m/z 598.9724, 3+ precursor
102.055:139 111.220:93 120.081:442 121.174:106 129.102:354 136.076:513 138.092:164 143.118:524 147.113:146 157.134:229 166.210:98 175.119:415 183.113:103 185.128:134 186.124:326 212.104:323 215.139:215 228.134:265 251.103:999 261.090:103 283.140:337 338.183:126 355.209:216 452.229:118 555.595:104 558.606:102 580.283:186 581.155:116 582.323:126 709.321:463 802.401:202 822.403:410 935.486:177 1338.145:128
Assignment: DYPNASVILLEQNYR, probability 99%
Monoisotopic mass: 1793.8948 Da
Mass error: +0.3 ppm
Explained intensity: 52%
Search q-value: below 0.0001
From protein: ATP-dependent DNA helicase PcrA (pcrA, O34580)
Taxon: Bacillus subtilis
Precursor neutral mass: 1793.895 Da
Residues whose order the peaks leave open: D1-I8
Identified fragments: {"y1": 175.119, "y2": 338.183, "y3": 452.229, "y4": 580.283, "y5": 709.321, "y6": 822.403, "y7": 935.486, "b2-18": 261.090, "a2": 251.103, "internal PN": 212.104, "internal PNA": 283.140, "internal PNASVI": 582.323, "immonium E": 102.055, "immonium Y": 136.076}

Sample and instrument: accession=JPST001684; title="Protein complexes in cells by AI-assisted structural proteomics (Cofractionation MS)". Sample source (organism): Bacillus subtilis subsp. subtilis str. 168. Recorded for this sample: strain: 168. For digestion, trypsin was used. MS/MS acquired on Q Exactive.